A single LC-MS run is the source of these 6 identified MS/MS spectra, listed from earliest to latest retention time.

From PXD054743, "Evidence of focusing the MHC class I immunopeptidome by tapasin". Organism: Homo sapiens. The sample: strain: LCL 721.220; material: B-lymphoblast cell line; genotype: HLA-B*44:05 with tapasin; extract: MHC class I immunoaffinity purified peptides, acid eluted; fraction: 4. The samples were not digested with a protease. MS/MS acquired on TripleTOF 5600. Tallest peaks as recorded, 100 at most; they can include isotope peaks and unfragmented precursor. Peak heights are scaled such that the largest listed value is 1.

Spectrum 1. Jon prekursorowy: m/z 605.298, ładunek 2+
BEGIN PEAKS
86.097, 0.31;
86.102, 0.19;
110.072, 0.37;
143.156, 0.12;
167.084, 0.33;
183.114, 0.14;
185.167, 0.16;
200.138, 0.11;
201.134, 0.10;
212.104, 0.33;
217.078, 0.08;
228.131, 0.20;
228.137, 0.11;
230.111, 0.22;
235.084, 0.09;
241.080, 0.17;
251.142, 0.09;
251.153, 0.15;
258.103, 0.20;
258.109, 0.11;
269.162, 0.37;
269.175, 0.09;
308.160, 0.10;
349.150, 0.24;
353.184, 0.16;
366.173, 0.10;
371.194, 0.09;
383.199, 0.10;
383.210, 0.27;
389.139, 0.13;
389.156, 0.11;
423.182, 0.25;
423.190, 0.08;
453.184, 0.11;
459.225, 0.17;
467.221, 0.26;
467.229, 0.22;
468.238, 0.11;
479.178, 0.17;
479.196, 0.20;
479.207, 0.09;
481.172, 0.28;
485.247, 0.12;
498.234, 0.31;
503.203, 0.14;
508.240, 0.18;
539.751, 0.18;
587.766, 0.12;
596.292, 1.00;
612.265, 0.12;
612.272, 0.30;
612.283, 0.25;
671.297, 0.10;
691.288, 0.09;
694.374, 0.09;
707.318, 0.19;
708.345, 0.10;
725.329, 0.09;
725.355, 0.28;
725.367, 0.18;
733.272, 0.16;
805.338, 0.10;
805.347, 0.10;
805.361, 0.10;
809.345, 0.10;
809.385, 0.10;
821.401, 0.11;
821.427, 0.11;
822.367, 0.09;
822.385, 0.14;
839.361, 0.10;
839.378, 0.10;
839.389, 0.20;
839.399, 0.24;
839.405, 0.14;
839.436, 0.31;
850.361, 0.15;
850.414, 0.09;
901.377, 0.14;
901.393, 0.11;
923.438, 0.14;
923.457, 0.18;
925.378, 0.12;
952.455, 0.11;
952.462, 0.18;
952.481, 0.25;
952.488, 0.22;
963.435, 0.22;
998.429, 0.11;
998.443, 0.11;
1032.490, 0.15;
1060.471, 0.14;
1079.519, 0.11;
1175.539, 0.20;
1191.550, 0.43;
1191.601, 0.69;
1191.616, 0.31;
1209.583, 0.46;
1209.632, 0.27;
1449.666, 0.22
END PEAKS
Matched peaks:
269.162 → y2
383.199 → y3
498.234 → y4
612.272 → y5
725.355 → y6
839.399 → y7
952.488 → y8
258.109 → b2
371.194 → b3
539.751 → b9++
251.153 → y2-H2O
366.173 → y3-NH3
708.345 → y6-NH3
821.401 → y7-H2O
822.367 → y7-NH3
468.238 → y8-NH3++
241.080 → b2-NH3
353.184 → b3-H2O
467.221 → b4-H2O
809.385 → b7-H2O
923.438 → b8-H2O
1060.471 → b9-H2O
230.111 → a2
596.292 → precursor-H2O++
1209.583 → precursor
86.097 → Imm-L/I
110.072 → Imm-H
Hits: {"QELNLNDNHL": "99%"}

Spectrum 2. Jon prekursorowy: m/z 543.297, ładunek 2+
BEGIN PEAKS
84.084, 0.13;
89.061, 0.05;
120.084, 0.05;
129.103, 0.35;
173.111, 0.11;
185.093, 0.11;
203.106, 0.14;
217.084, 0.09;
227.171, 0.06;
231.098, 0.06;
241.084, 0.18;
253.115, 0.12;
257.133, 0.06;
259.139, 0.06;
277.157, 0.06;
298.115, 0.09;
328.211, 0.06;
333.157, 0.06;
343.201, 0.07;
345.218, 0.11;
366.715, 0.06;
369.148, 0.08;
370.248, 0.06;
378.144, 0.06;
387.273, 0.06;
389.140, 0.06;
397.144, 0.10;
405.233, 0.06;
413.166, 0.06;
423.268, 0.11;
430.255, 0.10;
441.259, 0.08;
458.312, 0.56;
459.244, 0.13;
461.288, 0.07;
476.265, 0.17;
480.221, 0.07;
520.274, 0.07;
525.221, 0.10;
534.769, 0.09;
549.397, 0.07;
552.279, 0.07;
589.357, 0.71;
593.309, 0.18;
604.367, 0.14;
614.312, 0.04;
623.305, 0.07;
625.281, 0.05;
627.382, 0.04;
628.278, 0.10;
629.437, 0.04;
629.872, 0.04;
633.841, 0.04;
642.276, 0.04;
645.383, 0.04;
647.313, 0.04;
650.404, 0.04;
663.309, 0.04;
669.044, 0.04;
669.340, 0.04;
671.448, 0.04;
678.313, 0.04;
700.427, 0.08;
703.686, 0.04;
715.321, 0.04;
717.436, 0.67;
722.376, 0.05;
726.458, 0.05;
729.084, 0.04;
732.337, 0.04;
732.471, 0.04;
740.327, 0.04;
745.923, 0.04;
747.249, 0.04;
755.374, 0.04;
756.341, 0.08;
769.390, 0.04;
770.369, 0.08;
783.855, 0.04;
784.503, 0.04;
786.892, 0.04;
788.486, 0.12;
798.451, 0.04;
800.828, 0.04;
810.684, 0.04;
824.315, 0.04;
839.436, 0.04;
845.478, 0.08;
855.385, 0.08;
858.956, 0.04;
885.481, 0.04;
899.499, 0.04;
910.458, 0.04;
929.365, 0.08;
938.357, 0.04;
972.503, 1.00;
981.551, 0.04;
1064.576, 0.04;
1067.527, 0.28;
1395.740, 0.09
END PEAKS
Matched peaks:
387.273 → y3
458.312 → y4
589.357 → y5
788.486 → y7
241.084 → b2
369.148 → b4
628.278 → b6
370.248 → y3-NH3
700.427 → y6-NH3
Hits: {"[-17.0265]-QEGAKMAVRL": "99%"}

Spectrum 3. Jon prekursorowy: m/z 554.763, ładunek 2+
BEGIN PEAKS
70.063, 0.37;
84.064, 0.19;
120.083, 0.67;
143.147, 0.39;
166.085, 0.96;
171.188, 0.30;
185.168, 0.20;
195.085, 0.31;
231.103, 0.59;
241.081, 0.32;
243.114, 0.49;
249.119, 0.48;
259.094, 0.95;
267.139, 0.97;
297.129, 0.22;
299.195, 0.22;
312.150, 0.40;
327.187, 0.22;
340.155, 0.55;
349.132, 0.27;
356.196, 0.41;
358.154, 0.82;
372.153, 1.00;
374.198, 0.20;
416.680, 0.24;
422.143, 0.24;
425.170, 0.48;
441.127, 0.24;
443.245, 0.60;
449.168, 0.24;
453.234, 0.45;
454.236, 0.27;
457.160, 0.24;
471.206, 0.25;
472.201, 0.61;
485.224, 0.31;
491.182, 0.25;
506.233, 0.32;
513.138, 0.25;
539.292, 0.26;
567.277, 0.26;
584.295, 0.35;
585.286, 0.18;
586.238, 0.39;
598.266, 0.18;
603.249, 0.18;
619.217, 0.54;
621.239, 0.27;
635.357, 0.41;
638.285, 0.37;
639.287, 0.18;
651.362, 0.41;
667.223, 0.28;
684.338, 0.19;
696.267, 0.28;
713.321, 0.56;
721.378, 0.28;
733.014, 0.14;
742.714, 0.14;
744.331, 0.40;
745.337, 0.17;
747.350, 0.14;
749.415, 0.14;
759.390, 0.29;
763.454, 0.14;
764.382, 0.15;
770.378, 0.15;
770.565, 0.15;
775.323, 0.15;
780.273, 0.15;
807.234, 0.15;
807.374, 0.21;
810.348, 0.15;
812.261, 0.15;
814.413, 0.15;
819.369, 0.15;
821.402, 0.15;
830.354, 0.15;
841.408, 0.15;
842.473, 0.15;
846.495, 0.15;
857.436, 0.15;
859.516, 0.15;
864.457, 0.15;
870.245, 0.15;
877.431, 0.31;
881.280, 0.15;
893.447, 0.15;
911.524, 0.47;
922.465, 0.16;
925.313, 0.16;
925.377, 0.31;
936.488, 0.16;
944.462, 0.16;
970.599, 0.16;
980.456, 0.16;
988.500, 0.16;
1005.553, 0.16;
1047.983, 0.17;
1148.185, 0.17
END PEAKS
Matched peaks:
166.085 → y1
267.139 → y2
638.285 → y5
259.094 → b2
358.154 → b3
585.286 → b5
249.119 → y2-H2O
506.233 → y4-H2O
241.081 → b2-H2O
340.155 → b3-H2O
453.234 → b4-H2O
567.277 → b5-H2O
356.196 → INQ internal
372.153 → NQE internal
120.083 → Imm-F
454.236 → b4-H2O isotope
639.287 → y5 isotope
Hits: {"EEVINQETF": "99%"}

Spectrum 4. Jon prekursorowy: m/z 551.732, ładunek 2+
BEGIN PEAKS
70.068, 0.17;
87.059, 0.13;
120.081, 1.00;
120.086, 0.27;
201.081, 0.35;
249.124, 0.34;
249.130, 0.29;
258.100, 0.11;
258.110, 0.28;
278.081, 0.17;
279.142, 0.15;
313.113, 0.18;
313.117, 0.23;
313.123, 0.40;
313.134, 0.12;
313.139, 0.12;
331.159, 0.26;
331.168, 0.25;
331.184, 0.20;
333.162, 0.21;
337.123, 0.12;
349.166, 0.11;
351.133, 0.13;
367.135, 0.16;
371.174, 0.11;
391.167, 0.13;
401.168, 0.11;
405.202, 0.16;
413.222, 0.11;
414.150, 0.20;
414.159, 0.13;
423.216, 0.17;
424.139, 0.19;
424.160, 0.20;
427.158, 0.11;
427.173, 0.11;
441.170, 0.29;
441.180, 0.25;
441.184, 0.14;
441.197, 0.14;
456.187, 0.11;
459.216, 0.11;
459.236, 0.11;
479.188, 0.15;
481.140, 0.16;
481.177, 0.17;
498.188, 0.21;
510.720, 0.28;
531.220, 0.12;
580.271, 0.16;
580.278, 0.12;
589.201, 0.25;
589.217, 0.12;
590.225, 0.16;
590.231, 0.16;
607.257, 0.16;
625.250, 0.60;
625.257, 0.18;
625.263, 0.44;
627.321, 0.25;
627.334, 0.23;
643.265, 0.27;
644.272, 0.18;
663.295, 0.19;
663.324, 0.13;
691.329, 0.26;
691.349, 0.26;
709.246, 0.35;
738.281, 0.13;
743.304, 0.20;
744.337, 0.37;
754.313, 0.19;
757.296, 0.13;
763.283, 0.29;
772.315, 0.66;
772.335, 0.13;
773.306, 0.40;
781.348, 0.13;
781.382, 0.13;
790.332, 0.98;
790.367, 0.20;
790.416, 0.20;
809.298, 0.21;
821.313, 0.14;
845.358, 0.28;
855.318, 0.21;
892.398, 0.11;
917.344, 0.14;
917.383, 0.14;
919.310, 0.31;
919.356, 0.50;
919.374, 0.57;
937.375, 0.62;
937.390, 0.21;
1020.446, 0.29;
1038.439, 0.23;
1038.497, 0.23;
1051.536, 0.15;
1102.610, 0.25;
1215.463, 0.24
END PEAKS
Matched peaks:
313.123 → y2
845.358 → y7
258.110 → b2
643.265 → b6
790.332 → b7
937.375 → b8
249.124 → y2-CH4SO
580.278 → y5-CH4SO
441.170 → b4-H2O
625.257 → b6-H2O
772.335 → b7-H2O
773.306 → b7-NH3
919.356 → b8-H2O
70.068 → Imm-P
120.081 → Imm-F
644.272 → b6 isotope
Hits: {"QENSPSFM[+15.9949]F": "90%"}

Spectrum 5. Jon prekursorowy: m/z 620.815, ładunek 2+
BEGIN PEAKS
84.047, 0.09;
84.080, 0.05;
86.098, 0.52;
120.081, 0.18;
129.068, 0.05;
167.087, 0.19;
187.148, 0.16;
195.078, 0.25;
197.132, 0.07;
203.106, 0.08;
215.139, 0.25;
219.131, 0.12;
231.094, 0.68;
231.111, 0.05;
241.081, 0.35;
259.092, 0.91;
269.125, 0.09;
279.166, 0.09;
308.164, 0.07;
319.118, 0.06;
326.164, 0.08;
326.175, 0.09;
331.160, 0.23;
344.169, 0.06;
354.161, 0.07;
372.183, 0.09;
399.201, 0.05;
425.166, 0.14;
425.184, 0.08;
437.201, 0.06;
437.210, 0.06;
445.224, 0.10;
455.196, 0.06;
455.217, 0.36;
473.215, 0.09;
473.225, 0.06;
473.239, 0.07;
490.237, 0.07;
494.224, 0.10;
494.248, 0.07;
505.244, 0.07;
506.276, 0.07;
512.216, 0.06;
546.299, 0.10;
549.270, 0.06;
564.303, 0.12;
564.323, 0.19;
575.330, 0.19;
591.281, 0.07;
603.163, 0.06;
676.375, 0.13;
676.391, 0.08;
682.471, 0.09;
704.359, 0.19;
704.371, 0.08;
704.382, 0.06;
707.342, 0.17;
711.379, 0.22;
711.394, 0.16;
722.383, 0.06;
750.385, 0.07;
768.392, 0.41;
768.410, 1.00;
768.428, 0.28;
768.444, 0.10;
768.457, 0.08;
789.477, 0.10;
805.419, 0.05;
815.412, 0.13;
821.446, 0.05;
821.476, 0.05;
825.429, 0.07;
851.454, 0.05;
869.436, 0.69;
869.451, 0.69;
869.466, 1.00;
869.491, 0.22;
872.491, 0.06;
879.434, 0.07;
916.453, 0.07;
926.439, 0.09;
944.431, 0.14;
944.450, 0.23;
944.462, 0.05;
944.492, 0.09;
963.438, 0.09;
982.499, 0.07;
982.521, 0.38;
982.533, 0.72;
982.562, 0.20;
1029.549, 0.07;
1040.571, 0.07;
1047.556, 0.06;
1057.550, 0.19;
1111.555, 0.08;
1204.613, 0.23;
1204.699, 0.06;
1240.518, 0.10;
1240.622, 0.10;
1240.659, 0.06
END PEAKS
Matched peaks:
279.166 → y2
564.323 → y4
711.379 → y5
768.410 → y6
869.451 → y7
982.533 → y8
259.092 → b2
372.183 → b3
473.225 → b4
546.299 → y4-H2O
750.385 → y6-H2O
851.454 → y7-H2O
241.081 → b2-H2O
354.161 → b3-H2O
455.217 → b4-H2O
815.412 → b7-H2O
944.450 → b8-H2O
473.215 → b8-NH3++
1057.550 → b9-H2O
231.094 → a2
1240.622 → precursor
215.139 → LT internal
490.237 → GFRE internal
86.098 → Imm-L/I
120.081 → Imm-F
Hits: {"EELTGFRELF": "99%"}

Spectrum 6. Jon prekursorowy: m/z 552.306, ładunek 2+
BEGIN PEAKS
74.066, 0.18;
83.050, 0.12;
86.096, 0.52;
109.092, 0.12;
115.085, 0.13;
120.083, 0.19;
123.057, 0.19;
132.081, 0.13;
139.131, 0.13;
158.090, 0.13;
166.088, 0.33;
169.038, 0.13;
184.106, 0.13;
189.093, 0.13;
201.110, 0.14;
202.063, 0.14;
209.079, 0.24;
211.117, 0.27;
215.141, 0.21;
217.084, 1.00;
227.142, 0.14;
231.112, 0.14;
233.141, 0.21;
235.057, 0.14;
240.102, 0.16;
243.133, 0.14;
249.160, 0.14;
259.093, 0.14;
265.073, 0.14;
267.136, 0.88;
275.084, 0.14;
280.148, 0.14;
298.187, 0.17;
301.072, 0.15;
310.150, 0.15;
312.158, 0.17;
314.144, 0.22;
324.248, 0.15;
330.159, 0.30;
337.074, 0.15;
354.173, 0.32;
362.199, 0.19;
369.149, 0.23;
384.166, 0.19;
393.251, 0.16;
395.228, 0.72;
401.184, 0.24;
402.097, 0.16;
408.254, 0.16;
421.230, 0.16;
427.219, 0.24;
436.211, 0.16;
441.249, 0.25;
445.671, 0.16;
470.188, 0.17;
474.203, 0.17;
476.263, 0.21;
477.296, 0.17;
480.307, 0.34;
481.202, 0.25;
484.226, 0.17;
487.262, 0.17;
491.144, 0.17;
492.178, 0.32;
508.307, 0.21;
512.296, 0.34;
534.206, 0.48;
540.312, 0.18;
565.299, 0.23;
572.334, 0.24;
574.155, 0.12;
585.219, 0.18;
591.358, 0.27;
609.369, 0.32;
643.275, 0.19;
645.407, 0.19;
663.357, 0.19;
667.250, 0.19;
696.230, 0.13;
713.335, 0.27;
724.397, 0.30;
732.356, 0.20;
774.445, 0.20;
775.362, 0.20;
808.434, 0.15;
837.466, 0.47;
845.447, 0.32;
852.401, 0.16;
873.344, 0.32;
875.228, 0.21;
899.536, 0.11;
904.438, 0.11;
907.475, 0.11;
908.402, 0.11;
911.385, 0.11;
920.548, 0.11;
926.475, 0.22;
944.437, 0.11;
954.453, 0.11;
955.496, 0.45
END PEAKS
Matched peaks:
166.088 → y1
267.136 → y2
774.445 → y7
217.084 → b2
427.219 → b4
724.397 → b7
837.466 → b8
312.158 → b3-H2O
609.369 → PSPLIT internal
86.096 → Imm-L/I
120.083 → Imm-F
Hits: {"SELPSPLITF": "99%"}